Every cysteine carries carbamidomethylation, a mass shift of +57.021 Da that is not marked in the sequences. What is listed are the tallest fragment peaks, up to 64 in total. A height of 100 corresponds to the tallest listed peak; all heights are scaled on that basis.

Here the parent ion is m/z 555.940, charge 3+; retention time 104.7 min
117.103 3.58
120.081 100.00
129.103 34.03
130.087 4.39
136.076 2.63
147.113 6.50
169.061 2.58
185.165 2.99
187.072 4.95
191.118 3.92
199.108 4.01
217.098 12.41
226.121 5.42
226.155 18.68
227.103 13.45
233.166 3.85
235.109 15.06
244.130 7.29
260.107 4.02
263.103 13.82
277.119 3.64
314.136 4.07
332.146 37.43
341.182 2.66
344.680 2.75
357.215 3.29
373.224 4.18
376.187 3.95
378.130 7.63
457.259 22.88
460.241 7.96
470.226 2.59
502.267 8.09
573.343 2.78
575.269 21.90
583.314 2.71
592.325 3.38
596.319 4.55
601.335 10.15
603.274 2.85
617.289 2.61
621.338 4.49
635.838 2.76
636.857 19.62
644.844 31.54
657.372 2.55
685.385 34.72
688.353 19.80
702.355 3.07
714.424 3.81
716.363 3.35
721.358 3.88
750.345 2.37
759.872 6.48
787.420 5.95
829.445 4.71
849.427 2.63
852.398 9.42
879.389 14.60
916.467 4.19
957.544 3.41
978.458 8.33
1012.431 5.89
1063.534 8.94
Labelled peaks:
120.081: imm F
199.108: internal PQ(deam)-CO
226.155: internal PK
227.103: internal PQ(deam)
235.109: a2
244.130: internal DK
263.103: b2
277.119: internal FE
314.136: y3-H2O
332.146: y3
341.182: internal DPK
344.680: y6(2+)
357.215: internal IDK
373.224: internal PKF
376.187: internal FEV
378.130: b3
460.241: y4
470.226: internal DKPQ(deam)
502.267: internal PKFE
575.269: y5
596.319: y10(2+)
601.335: internal PKFEV
603.274: b5
635.838: y11-H2O(2+)
644.844: y11(2+)
688.353: y6
702.355: y12(2+)
714.424: internal PKFEVI
716.363: b12(2+)
750.345: b6
759.872: y13(2+)
787.420: y7
879.389: b7
916.467: y8
978.458: b8
1063.534: y9
Possible peptides: {"FDDPKFEVIDKPQ(deam)S": 0.95}
Modifications: deamidation on Q13
Elemental formula: C76H112N16O26
Backbone bonds with an ion: 12 of 13
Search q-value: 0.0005
Protein: ATP synthase peripheral stalk subunit F6, mitochondrial (Atp5pf, P97450)
Protein positions: 95-108
Protein's organism: Mus musculus
Stretches of unproven order: Q13-S14

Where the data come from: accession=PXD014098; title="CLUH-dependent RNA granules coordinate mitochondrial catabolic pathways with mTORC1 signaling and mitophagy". Sample from Mus musculus. Recorded for this sample: material: primary hepatocytes; genotype: liver-specific Cluh knockout. Protease: trypsin. Mass spectrometer Q Exactive, fragmentation HCD.